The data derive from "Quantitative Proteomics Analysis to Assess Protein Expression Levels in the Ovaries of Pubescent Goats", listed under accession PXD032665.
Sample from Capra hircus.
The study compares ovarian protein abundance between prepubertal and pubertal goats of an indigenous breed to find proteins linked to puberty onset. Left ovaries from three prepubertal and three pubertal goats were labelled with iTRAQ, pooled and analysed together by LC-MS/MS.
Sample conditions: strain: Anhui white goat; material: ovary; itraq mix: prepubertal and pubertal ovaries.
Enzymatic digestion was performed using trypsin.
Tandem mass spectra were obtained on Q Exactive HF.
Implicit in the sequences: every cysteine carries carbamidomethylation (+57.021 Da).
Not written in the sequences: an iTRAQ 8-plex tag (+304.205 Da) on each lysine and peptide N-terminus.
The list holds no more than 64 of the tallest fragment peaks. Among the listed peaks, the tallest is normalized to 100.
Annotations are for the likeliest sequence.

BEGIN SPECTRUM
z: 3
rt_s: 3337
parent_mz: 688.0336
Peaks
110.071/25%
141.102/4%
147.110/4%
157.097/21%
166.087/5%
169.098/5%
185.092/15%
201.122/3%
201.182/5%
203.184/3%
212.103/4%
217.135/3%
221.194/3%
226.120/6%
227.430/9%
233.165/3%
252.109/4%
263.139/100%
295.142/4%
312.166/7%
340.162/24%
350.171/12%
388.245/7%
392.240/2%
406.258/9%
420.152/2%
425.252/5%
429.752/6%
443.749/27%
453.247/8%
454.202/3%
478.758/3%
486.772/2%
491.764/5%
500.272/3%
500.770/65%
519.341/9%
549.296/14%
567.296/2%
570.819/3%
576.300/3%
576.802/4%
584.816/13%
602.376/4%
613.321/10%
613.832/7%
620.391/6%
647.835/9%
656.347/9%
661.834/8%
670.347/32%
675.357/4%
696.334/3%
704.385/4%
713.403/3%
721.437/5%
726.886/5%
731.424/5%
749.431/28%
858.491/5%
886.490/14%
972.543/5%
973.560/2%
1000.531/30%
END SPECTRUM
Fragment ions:
263.139,y2
500.770,b6++
670.347,b10++
1000.531,b6
749.431,b4
443.749,b5++
110.071,immonium H
340.162,internal NPAG
157.097,internal SP-CO
185.092,internal SP
549.296,b7++
886.490,b5
584.816,b8++
350.171,y3
613.321,b9++
519.341,b2
406.258,b1
661.834,b10-NH3++
453.247,internal PAGNI
226.120,internal PAG
620.391,b3
169.098,internal PA
858.491,a5
972.543,a6
491.764,b6-H2O++
166.087,y1
721.437,a4
726.886,b11++
731.424,b4-H2O
141.102,internal PA-CO
576.802,b8-NH3++ isotope
602.376,b3-H2O
252.109,internal HN
212.103,internal NP
576.300,b8-NH3++
201.122,internal IS
Ranking:
* TLTEHNPAGNIFISPF (0.99)
Mods: only the fixed ones
Formula: C88[13C]7H144N23[15N]O27
Matched intensity: 82%
Cleavage: one end was not made by the enzyme